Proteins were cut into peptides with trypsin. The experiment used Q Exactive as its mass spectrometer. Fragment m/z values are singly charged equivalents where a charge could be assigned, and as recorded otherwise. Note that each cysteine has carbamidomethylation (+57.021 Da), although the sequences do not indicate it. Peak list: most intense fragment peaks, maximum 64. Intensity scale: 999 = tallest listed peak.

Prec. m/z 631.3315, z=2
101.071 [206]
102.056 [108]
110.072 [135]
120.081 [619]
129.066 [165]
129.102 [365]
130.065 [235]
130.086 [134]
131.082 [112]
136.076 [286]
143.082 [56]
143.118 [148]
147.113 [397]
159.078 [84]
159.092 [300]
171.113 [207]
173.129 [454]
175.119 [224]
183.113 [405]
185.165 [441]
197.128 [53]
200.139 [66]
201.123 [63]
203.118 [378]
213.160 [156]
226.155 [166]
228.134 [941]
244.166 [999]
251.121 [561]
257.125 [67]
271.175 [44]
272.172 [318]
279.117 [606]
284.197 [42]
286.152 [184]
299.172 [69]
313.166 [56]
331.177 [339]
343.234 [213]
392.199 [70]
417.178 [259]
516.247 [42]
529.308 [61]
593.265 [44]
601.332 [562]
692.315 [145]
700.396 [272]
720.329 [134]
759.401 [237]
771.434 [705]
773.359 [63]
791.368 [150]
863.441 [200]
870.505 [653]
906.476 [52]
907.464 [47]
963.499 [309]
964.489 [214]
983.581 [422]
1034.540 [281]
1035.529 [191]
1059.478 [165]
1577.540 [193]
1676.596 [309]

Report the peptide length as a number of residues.
Residues: 12.

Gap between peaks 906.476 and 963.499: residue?
Difference 57.023, in line with glycine (G) (residue mass 57.021).

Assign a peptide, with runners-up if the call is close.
{"GAVAGFTEWVPK": "99%"}

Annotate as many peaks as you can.
y1 at 147.113; y2 at 244.166; y3 at 343.234; y4 at 529.308; y6 at 759.401; y7 at 906.476; y8 at 963.499; y9 at 1034.540; b2 at 129.066; b3 at 228.134; b4 at 299.172; y1-H2O at 129.102; y1-NH3 at 130.086; y2-H2O at 226.155; a2 at 101.071; a3 at 200.139; a4 at 271.175; internal TEW at 417.178; internal TEWV at 516.247; Imm-E at 102.056; Imm-F at 120.081; Imm-W at 159.092

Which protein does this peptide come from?
START domain-containing protein (Tb11.02.4250, Q385D0), residues 242 to 253.